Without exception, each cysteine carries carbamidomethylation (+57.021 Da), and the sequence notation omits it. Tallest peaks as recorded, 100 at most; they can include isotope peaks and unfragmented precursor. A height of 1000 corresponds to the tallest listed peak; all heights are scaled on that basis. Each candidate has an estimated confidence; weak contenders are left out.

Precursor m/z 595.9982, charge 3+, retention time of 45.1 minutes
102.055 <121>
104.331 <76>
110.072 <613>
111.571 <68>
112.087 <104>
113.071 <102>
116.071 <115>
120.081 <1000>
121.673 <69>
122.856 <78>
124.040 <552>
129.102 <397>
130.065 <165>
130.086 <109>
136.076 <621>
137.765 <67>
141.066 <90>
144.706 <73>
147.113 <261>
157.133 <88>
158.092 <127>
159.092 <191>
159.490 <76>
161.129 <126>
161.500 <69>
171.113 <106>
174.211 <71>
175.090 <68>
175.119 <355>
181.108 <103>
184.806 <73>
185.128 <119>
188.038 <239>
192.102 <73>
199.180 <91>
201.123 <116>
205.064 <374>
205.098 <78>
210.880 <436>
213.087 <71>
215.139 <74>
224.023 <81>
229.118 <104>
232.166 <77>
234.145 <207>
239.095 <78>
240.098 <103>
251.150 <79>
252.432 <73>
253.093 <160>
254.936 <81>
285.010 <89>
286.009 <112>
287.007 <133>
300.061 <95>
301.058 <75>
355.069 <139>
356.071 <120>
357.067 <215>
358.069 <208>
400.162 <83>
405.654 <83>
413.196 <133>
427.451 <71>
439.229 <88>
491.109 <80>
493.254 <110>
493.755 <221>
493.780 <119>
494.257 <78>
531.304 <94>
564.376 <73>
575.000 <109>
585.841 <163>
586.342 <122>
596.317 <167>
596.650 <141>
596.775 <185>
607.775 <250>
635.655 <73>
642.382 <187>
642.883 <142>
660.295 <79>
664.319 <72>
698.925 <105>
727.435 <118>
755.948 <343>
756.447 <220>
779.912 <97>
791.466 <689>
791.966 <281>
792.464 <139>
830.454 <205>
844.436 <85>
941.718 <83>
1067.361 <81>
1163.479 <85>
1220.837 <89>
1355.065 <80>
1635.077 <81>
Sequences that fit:
* GM(+15.99)AGGLIAIRPPVGSAFR (0.99)
Elemental formula: C79H132N24O21S
Calculated mass: 1784.9720 Da
Precursor error: +0.5 ppm
Intensity explained: 32%
Source protein: Glutamate synthase [NADPH] large chain (gltB, P09831)
Protein positions: 1301-1318
Taxon: Escherichia coli
Precursor neutral mass: 1784.973 Da
Stretches of unproven order: G1-M2, A8-I9, P11-F17
Ions assigned: 175.119 y1; 830.454 y8; 493.780 y9 2+; 585.841 y11 2+; 642.382 y12 2+; 698.925 y13 2+; 727.435 y14 2+; 755.948 y15 2+; 791.466 y16 2+; 205.064 b2; 158.092 y1-NH3; 141.066 b2-CH4SO; 439.229 b6-CH4SO; 112.087 R-NH3 immonium; 120.081 F immonium; 586.342 y11 2+ isotope; 642.883 y12 2+ isotope; 756.447 y15 2+ isotope; 791.966 y16 2+ isotope; 792.464 y16 2+ 2nd isotope

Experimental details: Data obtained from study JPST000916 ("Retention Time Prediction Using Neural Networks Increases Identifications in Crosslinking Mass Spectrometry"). Species of origin: Escherichia coli. Sample conditions: strain: K-12 BW25113; material: cell lysate (soluble high molecular weight proteome); treatment: crosslinked with disuccinimidyl suberate; extract: SEC fractions pooled, SCX and hSAX fractionation; fraction: SCX 18, hSAX 10. The digesting enzyme was trypsin. The mass spectrometer used for acquisition was Q Exactive.